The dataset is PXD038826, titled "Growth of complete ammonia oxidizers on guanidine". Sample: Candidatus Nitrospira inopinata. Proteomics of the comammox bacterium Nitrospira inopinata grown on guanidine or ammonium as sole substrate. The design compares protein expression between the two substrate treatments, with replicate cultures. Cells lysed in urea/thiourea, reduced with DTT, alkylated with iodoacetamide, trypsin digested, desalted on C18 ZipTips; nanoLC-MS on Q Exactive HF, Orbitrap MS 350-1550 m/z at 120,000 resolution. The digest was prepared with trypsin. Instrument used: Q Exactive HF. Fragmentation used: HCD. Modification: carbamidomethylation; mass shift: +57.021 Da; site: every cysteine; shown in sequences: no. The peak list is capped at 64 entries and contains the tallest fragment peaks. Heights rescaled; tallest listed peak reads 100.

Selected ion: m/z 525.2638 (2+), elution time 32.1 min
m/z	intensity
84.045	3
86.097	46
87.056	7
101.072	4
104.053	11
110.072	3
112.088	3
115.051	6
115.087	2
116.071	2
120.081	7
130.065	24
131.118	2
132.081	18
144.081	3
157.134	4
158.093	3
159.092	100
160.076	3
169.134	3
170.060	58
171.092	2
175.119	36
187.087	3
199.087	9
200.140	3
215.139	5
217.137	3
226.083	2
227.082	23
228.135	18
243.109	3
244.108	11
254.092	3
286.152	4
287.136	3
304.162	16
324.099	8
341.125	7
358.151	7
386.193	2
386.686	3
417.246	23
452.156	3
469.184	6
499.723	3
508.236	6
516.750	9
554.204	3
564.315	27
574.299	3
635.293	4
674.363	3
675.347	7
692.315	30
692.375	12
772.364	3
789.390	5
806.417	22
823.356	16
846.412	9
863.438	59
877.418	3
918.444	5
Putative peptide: WGNQFLER (99%)
Mods: none | Elemental formula: C48H68N14O13 | Precursor mass error: +3.8 ppm | Intensity explained: 59% | Cleavages seen: 7 of 7 | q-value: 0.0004 | Protein: Putative Zn-dependent peptidase, M16 family (NITINOP_1393, A0A0S4KSW6) | Residues: 412-419 | Species: Candidatus Nitrospira | Neutral mass: 1048.513 Da
Explained peaks: imm. W = 159.09; y7 = 863.44; imm. L/I = 86.10; y1 = 175.12; y4 = 564.32; y3 = 417.25; y6 = 806.42; y2 = 304.16; y5 = 692.38; b2 = 244.11; prec-NH3^2 = 516.75; y7-NH3 = 846.41; imm. F = 120.08; b3-NH3 = 341.13; b3 = 358.15; imm. N = 87.06; y5-NH3 = 675.35; b4-NH3 = 469.18; y6-NH3 = 789.39; y2-H2O = 286.15; imm. Q = 101.07; imm. E-H2O = 84.05; imm. R-NH3 = 112.09; int. NQ = 243.11; y1-NH3 = 158.09; y2-NH3 = 287.14; y5-H2O = 674.36